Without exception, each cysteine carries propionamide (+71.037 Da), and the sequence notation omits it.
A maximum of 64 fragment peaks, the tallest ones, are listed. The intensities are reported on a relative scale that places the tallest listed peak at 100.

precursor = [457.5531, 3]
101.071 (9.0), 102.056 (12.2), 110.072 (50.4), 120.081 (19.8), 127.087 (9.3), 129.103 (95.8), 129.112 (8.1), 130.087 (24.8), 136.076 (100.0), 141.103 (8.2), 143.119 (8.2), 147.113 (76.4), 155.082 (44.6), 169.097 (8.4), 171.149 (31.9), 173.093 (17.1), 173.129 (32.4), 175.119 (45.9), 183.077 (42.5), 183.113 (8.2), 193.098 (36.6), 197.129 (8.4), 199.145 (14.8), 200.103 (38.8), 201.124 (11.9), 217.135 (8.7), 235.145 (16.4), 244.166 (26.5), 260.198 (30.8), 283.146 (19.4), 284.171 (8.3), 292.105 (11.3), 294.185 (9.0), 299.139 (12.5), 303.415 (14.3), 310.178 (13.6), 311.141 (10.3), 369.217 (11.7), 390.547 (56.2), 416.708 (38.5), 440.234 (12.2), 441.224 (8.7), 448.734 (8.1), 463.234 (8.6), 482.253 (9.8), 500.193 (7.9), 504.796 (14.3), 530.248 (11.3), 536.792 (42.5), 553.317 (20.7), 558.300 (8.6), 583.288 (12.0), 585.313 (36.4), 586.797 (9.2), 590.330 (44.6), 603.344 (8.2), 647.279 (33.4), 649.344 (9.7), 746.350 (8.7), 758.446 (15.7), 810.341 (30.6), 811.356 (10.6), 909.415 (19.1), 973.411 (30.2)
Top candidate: AQVVYYSEM(+15.99)HK, very high, 99%
Modified residues: oxidation on M9; Formula: C61H91N15O19S; Precursor mass error: +2.8 ppm; Explained intensity: 39%; Backbone bonds with an ion: 6 of 10; Protein match: Bridging integrator 3 (BIN3, Q9NQY0); Residues: 204-214; Taxon: Homo sapiens; Stretches of unproven order: A1-Q2, S7-M9
Fragment assignments: 147.113 -> y1; 284.171 -> y2; 647.279 -> y5; 810.341 -> y6; 973.411 -> y7; 200.103 -> b2; 129.103 -> y1-H2O; 130.087 -> y1-NH3; 746.350 -> y6-CH4SO; 909.415 -> y7-CH4SO; 183.077 -> b2-NH3; 101.071 -> imm(Q); 102.056 -> imm(E); 110.072 -> imm(H); 136.076 -> imm(Y)

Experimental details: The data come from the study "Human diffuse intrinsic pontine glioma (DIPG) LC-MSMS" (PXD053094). Organism: Homo sapiens. Sample details: material: anti-Flag immunoprecipitate from whole-cell lysate; extract: Flag affinity pull-down, SDS-PAGE gel bands. Digestion enzyme: trypsin. Fragmentation was carried out by HCD, with Q Exactive HF as the instrument.